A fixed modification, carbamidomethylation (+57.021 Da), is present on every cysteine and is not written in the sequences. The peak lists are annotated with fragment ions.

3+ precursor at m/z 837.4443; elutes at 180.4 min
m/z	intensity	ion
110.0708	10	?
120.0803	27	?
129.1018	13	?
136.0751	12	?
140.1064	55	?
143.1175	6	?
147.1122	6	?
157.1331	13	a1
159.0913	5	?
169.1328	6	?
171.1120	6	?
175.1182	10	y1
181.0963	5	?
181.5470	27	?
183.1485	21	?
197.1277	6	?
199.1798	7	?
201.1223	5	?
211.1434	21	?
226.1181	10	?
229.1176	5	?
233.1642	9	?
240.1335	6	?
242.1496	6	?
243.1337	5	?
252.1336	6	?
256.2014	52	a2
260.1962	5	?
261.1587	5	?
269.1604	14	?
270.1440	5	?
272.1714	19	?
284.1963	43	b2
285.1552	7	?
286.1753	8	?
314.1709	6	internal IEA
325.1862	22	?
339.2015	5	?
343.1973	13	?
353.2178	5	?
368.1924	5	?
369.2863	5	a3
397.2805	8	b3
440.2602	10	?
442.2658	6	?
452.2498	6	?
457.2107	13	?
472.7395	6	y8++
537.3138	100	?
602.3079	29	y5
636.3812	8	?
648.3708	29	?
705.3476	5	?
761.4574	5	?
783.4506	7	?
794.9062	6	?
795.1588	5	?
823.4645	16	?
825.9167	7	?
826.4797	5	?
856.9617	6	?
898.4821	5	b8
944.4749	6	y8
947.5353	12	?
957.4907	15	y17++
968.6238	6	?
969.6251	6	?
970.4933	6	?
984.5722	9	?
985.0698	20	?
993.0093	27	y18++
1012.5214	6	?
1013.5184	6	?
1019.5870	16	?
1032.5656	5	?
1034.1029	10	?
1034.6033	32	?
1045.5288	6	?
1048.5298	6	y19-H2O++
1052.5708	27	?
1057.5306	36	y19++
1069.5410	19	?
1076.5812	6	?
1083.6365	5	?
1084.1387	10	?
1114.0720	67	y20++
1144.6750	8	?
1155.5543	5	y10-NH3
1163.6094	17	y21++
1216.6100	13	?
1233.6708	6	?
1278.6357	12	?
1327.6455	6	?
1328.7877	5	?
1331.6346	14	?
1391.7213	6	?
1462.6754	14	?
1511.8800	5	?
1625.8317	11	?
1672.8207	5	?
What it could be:
  K[Propionyl]VIEASDVVLEVLDARDPLGCR (40%)
  another sequence or form (60%)
Observed mass: 2509.311 Da

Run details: Species listed for the study: Escherichia coli and Homo sapiens. Sample conditions: strain: A549; material: cells; treatment: 4% formaldehyde fixation; dose: 1 mM labeling reagent; time: 30 min labeling; medium: Ham's F-12K with 10% FBS. The digesting enzyme was trypsin. Spectra from Orbitrap Eclipse, fragmentation method HCD.